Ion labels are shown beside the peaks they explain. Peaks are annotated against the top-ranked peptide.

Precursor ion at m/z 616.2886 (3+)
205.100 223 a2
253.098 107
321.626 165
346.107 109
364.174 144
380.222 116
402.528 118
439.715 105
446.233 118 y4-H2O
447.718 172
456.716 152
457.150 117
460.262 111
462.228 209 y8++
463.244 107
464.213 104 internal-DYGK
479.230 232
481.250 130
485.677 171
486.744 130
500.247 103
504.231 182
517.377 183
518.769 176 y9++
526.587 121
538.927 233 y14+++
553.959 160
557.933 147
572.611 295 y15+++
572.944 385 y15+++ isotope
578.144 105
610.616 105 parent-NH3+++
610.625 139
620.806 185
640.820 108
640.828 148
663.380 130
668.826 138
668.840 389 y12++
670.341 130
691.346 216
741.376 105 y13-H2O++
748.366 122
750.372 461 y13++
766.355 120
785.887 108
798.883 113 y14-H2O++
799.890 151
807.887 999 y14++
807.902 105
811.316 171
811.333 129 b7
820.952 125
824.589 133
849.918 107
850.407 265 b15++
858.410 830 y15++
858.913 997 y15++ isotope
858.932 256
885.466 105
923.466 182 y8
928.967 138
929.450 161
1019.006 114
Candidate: MTDYGKDLMEKAKTSE
Probability correct: 99%
Alternatives: none
Elemental formula: C77H127N19O29S2 | Calculated mass: 1845.8489 Da | Mass error: -2.6 ppm | Explained intensity: 50% | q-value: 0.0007 | Protein: Apolipoprotein A-II (Apoa2, P09813) | Location: 41-56 | Residues whose order the peaks leave open: G5-D7, M9-S15

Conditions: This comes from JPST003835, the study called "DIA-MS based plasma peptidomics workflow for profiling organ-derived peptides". Taxon: Mus musculus. Experimental condition: material: plasma; extract: endogenous peptide extract. These are peptides measured without any protease digest. The spectra were recorded on timsTOF HT.